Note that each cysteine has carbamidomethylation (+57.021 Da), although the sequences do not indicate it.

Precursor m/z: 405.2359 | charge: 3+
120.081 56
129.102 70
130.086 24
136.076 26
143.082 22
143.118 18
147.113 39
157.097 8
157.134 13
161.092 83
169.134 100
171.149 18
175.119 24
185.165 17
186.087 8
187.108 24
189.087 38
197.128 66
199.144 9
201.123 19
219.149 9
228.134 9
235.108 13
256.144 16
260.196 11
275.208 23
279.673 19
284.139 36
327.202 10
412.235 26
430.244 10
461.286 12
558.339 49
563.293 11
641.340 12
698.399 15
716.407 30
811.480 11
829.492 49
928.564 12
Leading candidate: TSPVIGTPWKK (very strong)
Modified residues: none
Molecular formula: C57H92N14O15
Precursor error: -0.6 ppm
Intensity explained: 47%
Bond coverage: 8 of 10
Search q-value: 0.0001
Neutral mass: 1212.686 Da
Assignments:
129.102,y1-H2O
130.086,y1-NH3
147.113,y1
161.092,a2
189.087,b2
275.208,y2
279.673,y4(2+)
412.235,internal PWK
461.286,y3
558.339,y4
698.399,y6-H2O
716.407,y6
811.480,y7-H2O
829.492,y7
928.564,y8

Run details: Label-free metaproteomics of stool microbes from healthy volunteers and ulcerative colitis patients, run in parallel with 16S rRNA sequencing, to find proteins differing between the groups. A subset of samples was also enriched with a biotinylated fluorophosphonate probe to profile active serine hydrolases. Sample details: organism: human gut microbiota; material: fecal microbes (stool). Protein digestion was performed with trypsin. The instrument in this experiment was Orbitrap Fusion; ions were fragmented by HCD.